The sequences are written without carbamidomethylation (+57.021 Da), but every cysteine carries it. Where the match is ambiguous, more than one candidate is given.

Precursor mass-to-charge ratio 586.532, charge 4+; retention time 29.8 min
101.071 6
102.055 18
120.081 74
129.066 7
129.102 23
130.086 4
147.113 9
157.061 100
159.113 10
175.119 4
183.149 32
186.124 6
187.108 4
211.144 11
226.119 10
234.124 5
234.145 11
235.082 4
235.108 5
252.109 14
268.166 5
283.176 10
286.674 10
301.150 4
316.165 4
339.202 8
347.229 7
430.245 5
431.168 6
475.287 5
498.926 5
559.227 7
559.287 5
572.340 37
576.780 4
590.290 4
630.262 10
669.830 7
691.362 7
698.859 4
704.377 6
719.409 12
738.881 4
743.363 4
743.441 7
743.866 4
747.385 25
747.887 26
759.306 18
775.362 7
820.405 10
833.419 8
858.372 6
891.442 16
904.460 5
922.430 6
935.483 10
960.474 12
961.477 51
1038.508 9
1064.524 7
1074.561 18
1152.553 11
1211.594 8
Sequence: unidentified

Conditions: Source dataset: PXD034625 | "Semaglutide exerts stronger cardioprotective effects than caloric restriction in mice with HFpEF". The sample derives from Mus musculus. Aged female mice were fed a high-fat diet with angiotensin II infusion to model HFpEF, then treated with semaglutide, vehicle or pair feeding, and compared with chow controls. Left ventricle and plasma proteomes were measured. Proteins from plasma digested with trypsin, peptides fractionated offline (Dionex Ultimate 3000), separated by Easy-nLC 1200 and measured on Orbitrap Exploris 480 or Q Exactive HF; DDA library runs, DIA for samples. Recorded for this sample: material: blood plasma. The proteins were cleaved with trypsin. Fragmentation type: HCD.